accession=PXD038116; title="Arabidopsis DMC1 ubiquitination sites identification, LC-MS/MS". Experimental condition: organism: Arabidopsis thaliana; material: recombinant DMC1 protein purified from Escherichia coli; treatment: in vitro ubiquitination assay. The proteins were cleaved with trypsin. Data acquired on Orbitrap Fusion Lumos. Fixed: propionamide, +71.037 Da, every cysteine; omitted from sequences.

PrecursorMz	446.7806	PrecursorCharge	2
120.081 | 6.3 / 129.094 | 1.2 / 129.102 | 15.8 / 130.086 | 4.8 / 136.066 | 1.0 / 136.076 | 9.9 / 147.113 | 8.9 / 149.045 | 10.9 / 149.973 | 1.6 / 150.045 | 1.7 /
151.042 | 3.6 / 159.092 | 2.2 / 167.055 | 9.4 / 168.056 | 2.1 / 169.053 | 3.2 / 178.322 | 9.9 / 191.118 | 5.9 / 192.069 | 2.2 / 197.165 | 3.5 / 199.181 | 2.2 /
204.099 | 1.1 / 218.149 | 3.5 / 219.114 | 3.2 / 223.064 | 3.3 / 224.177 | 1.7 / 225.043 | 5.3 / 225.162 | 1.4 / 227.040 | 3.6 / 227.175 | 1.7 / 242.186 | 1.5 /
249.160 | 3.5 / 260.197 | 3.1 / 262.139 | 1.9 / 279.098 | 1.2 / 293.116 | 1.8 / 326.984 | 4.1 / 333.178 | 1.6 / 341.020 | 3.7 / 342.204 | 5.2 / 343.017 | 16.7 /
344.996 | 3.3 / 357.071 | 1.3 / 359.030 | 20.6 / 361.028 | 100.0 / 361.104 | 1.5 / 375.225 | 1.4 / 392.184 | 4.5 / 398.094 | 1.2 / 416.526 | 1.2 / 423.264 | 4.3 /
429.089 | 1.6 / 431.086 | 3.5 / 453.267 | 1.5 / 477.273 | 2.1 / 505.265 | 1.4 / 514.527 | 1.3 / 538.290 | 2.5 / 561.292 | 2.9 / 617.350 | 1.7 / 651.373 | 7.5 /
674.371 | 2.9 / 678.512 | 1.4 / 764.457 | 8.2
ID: KIIDYIK (prob. 0.95)
Calculated mass: 891.5430 Da; Matched intensity: 20%; Bond coverage: 6 of 6; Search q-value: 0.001; Specificity: one end was not made by the enzyme
Labelled peaks:
  147.113 y1
  260.197 y2
  423.264 y3
  538.290 y4
  651.373 y5
  764.457 y6
  242.186 b2
  129.102 y1-H2O
  130.086 y1-NH3
  224.177 b2-H2O
  225.162 b2-NH3
  453.267 b4-NH3
  136.076 imm Y